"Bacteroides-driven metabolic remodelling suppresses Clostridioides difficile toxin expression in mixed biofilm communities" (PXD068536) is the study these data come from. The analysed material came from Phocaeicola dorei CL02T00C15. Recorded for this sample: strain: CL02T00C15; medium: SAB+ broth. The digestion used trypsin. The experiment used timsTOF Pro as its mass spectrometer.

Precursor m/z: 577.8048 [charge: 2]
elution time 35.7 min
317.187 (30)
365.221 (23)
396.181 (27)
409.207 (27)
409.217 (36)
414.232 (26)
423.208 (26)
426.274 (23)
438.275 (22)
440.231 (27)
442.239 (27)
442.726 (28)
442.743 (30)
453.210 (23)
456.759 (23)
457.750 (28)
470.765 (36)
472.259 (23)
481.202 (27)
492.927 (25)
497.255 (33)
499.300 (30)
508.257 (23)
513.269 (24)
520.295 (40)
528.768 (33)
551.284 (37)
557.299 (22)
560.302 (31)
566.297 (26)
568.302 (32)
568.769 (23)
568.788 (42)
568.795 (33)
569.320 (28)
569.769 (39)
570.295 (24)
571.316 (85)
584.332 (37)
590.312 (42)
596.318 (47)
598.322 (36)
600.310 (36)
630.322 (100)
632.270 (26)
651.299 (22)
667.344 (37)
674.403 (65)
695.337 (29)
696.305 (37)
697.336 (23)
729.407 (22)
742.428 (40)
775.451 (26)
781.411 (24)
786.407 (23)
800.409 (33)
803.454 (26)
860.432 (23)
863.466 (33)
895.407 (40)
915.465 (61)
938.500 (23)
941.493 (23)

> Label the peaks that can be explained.
803.454 = y7; 470.765 = y8²⁺; 520.295 = y9²⁺; 453.210 = b4; 566.297 = b5; 695.337 = b6; 895.407 = b8; 571.316 = y5-H2O; 667.344 = a6; 568.795 = precursor-H2O²⁺

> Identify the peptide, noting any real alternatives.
{"DVHTLEEAIK": "99%"}

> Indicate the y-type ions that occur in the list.
y7, y8 and y9.

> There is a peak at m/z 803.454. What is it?
The peak at m/z 803.454 belongs to y7, i.e. the last 7 residues (TLEEAIK), charge 1+.

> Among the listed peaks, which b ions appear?
b4, b5, b6 and b8.